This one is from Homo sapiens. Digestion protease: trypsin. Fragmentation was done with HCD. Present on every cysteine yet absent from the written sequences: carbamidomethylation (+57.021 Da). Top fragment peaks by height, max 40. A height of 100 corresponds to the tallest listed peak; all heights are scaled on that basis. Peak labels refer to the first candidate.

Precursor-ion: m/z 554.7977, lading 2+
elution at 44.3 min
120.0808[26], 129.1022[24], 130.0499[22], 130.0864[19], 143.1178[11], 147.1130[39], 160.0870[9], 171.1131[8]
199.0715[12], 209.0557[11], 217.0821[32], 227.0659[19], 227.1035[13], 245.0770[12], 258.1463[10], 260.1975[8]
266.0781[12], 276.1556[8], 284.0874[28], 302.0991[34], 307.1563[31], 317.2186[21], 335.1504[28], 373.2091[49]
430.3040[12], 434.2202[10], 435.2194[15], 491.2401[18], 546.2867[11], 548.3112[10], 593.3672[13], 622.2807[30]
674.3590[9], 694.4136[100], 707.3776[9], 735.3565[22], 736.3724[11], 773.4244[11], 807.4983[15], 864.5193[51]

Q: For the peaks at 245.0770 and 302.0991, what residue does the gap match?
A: Spacing 57.0221 -> glycine (G), residue mass 57.0215.

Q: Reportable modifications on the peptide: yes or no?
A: Yes, it carries acetylation on the N-terminus.

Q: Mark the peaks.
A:
- y6, 694.4136
- y8, 864.5193
- y1, 147.1130
- b3, 302.0991
- a2, 217.0821
- b3-H2O, 284.0874
- y1-H2O, 129.1022
- a1, 130.0499
- y3, 317.2186
- y1-NH3, 130.0864
- b2-H2O, 227.0659
- y7, 807.4983
- y5, 593.3672
- b2, 245.0770
- y4, 430.3040
- parent-NH3(2+), 546.2867
- internal-GI-CO, 143.1178
- internal-SGI, 258.1463
- y2, 260.1975
- internal-GI, 171.1131

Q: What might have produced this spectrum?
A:
* [+42.0106]-DSGITYLGIK: 0.99

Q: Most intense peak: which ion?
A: At m/z 694.4136: y6, corresponding to the last 6 residues (TYLGIK), charge 1+.

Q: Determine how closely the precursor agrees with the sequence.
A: Error -0.3 ppm vs. calculated m/z 554.7979.